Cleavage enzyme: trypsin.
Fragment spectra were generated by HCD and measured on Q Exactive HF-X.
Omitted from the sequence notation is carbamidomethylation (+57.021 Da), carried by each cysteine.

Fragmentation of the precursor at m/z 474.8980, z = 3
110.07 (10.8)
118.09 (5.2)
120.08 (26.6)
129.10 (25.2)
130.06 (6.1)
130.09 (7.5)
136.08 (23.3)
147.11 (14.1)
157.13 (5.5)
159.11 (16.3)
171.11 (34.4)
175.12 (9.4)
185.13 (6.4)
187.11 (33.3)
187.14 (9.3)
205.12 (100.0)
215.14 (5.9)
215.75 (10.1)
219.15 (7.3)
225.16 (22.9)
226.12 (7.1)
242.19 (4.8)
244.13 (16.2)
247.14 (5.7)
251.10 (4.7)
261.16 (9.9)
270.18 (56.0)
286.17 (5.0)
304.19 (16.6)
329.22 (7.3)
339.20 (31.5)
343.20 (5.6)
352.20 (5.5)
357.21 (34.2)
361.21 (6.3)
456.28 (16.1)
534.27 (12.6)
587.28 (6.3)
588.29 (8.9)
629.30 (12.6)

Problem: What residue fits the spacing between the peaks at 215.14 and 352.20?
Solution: Here the gap is 137.06, a match for histidine (H) with its residue mass of 137.06.

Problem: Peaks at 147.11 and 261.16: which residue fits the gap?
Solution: The interval measures 114.05 and matches asparagine (N), residue mass 114.04.

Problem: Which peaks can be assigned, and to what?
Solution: y1 +K 147.11, y2 +N 261.16, y4 +SW 534.27, b2 +TL 215.14, b3 +H 352.20, b5 +YN 629.30, y1-H2O 129.10, y1-NH3 130.09, y2-NH3 244.13, a2 187.14, Imm-H 110.07, Imm-Y 136.08

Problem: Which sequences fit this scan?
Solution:
1) TLHYNPYSWNK: 99%

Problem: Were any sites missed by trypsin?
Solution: None were missed.

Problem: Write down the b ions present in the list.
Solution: b2, b3 and b5.

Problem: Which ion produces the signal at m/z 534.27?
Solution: m/z 534.27 represents y4, namely the last 4 residues (SWNK), charge 1+.

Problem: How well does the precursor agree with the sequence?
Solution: By calculation the m/z is 474.8982, which means an error of -0.4 ppm.